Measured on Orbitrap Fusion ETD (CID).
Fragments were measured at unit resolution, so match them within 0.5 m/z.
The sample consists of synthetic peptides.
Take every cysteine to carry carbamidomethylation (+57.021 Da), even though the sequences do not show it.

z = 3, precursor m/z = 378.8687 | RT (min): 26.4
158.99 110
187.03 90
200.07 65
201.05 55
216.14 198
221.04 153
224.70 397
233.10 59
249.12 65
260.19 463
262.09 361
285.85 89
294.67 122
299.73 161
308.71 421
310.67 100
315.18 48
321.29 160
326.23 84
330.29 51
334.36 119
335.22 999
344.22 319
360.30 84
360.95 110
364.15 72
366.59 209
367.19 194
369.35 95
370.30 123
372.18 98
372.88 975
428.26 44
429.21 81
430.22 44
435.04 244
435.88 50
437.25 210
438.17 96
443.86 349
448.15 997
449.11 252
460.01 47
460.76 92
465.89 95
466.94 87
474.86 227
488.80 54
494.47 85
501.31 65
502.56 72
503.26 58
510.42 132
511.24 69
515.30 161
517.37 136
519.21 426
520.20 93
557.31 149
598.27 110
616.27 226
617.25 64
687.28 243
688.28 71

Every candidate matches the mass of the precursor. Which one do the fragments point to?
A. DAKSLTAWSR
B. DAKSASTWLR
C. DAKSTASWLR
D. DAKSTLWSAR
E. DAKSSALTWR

Choice A (DAKSLTAWSR).

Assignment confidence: 99%
Peak identities: 262.09 (y2), 448.15 (y3), 224.70 (y3++), 519.21 (y4), 260.19 (y4++), 310.67 (y5++), 367.19 (y6++), 474.86 (y8++), 510.42 (y9++), 187.03 (b2), 315.18 (b3), 515.30 (b5), 616.27 (b6), 308.71 (b6++), 687.28 (b7), 344.22 (b7++), 437.25 (b8++), 249.12 (b5-H2O++), 598.27 (b6-H2O), 299.73 (b6-H2O++), 335.22 (b7-H2O++), 428.26 (b8-H2O++), 372.88 (parent-H2O+++), 158.99 (imm(W)), 449.11 (y3 13C), 520.20 (y4 13C), 617.25 (b6 13C), 688.28 (b7 13C)